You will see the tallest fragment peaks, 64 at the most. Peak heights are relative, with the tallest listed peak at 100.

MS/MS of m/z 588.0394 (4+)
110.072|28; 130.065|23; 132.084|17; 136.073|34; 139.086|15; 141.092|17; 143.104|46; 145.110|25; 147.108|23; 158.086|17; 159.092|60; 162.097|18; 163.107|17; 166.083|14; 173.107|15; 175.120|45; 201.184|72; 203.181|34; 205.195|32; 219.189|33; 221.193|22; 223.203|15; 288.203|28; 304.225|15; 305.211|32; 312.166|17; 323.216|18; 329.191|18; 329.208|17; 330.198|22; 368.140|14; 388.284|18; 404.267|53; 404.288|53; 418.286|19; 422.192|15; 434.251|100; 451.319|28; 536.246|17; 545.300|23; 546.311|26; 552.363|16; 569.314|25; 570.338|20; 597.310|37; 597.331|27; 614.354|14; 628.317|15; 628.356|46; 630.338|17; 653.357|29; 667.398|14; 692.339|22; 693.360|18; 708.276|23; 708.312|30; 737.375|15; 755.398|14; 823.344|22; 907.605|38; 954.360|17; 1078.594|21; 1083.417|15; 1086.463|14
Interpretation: [iTRAQ8plex]-EYWM[Oxidation]DPEGEMK[iTRAQ8plex]PGR
Conf.: high, 85%
Other possibilities: anything else - very low, 15%
Elemental formula: C89[13C]14H157N25[15N]2O31S2; Share of listed intensity explained: 24%; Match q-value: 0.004; Protein: Activated RNA polymerase II transcriptional coactivator p15 (FBXO28, A0ABI7YI93); Neutral mass: 2348.128 Da; Order taken from the database: W3-E7, G8-K11, P12-G13
Identified fragments: y1 = 175.120 | y3 = 329.191 | y7 = 1078.594 | b1 = 434.251 | b2 = 597.310 | y3-NH3 = 312.166 | a2 = 569.314 | a3 = 755.398 | Y immonium = 136.073 | W immonium = 159.092 | whole tag = 305.211

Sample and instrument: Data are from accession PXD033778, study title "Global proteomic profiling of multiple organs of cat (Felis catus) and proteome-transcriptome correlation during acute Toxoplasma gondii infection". Organism of origin: Felis catus. Conditions of this sample: time: 7 days post-infection. The enzyme used for digestion was trypsin. MS instrument: TripleTOF 5600.